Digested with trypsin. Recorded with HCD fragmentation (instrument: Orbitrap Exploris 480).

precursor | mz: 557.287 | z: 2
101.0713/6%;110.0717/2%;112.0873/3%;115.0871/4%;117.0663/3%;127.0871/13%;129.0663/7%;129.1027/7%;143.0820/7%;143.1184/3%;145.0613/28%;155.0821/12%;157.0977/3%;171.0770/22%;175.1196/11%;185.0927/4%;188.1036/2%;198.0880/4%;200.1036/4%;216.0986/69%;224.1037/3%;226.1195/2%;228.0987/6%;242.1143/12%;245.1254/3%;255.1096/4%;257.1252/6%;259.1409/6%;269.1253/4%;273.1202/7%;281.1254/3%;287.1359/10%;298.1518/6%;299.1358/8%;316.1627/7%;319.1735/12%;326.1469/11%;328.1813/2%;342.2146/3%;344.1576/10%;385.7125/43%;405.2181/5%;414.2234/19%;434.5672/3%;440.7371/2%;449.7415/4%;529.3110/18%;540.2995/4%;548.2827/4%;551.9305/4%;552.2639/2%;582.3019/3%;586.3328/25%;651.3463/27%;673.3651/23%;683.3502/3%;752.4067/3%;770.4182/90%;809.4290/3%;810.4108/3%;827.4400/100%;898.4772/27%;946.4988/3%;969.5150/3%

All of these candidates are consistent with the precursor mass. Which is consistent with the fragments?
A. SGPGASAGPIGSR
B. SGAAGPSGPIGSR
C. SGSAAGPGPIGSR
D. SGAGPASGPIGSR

Answer: B

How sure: 0.99
Fragment assignments: 101.0713 -> internal-GA-CO, 112.0873 -> imm. R-NH3, 115.0871 -> internal-AA-CO, 117.0663 -> a2, 127.0871 -> internal-GP-CO, 129.0663 -> internal-GA, 143.0820 -> internal-AA, 145.0613 -> b2, 155.0821 -> internal-GP, 157.0977 -> internal-PS-CO, 175.1196 -> y1, 185.0927 -> internal-PS, 188.1036 -> a3, 198.0880 -> b3-H2O, 200.1036 -> internal-GAA, 216.0986 -> b3, 224.1037 -> internal-GPS-H2O, 226.1195 -> internal-AGP, 242.1143 -> internal-GPS, 245.1254 -> y2-NH3, 257.1252 -> internal-GAAG, 259.1409 -> a4, 269.1253 -> b4-H2O, 287.1359 -> b4, 299.1358 -> internal-GPSG, 316.1627 -> a5, 319.1735 -> y3, 326.1469 -> b5-H2O, 328.1813 -> y7-H2O(2+), 344.1576 -> b5, 385.7125 -> y8(2+), 405.2181 -> y9-H2O(2+), 414.2234 -> y9(2+), 440.7371 -> y10-H2O(2+), 449.7415 -> y10(2+), 529.3110 -> y5, 548.2827 -> prec-H2O(2+), 586.3328 -> y6, 673.3651 -> y7, 752.4067 -> y8-H2O, 770.4182 -> y8, 809.4290 -> y9-H2O, 810.4108 -> y9-NH3, 827.4400 -> y9, 898.4772 -> y10, 969.5150 -> y11